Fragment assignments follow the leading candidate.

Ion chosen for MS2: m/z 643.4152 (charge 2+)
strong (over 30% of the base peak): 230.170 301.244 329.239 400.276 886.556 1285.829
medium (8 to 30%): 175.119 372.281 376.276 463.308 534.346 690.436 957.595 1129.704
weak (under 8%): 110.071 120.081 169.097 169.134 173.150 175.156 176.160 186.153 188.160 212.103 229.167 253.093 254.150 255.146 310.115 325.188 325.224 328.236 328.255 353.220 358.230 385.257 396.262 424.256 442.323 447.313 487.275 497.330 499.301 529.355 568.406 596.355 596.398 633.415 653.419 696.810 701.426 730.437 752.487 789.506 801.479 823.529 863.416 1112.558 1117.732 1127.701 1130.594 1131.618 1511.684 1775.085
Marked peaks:
376.276: y1 +K[TMT6plex]
463.308: y2 +S
534.346: y3 +A
633.415: y4 +V
690.436: y5 +G
789.506: y6 +V
886.556: y7 +P
957.595: y8 +A
329.239: b1 +[TMT6plex]-V
400.276: b2 +A
497.330: b3 +P
596.398: b4 +V
653.419: b5 +G
752.487: b6 +V
823.529: b7 +A
301.244: a1
372.281: a2
568.406: a4
1285.829: precursor
169.097: AP internal
254.150: PVG internal
325.188: APVG internal
353.220: PVGV internal
424.256: PVGVA internal
230.170: intact tag
Suggested sequence: [TMT6plex]-VAPVGVASK[TMT6plex]
Conf.: high, 99%
Modified residues: a TMT 6/10/11-plex tag on the N-terminus and a TMT 6/10/11-plex tag on K9 | Molecular formula: C53[13C]8H106N12[15N]2O15 | Monoisotopic mass: 1284.8171 Da | Bonds covered: 8 of 8 | Taxon: Homo sapiens | Cleavage: one end was not made by the enzyme

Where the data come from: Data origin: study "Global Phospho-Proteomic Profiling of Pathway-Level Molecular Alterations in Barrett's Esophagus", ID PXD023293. The sample comes from Homo sapiens. Experimental condition: material: esophageal biopsy; multiplexed: Barrett's esophagus, paired adjacent normal and non-Barrett's control biopsies. The peptides result from digestion with trypsin. Instrument: Q Exactive HF-X. Note that fragments of known charge are reported as if singly charged.